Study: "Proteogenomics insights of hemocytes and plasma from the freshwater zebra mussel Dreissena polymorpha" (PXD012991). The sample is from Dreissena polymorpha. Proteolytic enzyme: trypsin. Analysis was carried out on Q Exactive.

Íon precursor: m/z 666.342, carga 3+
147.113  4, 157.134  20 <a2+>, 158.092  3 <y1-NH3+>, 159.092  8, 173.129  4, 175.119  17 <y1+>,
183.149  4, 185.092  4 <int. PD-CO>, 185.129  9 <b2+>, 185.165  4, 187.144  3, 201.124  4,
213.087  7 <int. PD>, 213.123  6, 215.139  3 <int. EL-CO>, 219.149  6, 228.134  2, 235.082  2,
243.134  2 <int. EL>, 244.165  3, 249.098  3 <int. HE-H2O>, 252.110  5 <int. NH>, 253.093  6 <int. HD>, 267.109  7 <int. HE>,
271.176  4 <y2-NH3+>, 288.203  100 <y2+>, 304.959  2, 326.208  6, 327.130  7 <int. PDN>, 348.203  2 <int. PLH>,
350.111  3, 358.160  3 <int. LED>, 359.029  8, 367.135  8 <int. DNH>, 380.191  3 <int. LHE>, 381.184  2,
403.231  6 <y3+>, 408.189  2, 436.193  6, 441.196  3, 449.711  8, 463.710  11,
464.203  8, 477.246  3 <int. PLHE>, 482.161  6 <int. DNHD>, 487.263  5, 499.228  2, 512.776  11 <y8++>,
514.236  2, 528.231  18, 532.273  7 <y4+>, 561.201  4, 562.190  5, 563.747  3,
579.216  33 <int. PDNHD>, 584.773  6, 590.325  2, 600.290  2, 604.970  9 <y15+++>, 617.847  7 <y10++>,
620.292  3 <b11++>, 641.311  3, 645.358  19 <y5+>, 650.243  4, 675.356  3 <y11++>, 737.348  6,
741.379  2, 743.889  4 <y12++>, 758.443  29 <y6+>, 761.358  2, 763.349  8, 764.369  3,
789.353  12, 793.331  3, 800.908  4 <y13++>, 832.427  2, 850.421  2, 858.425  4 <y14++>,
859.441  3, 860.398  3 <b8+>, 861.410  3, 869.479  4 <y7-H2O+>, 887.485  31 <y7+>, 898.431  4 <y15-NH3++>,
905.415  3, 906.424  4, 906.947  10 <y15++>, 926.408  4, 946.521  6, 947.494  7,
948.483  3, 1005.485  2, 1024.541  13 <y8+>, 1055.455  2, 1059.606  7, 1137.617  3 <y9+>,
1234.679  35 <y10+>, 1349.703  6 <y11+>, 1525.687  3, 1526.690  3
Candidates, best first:
1) IAPDNHDPLHELLEDLR (confidence 0.99)
PTMs: none | Theoretical neutral mass: 1996.0014 Da | Intensity explained: 65% | Bonds covered: 15 of 16 | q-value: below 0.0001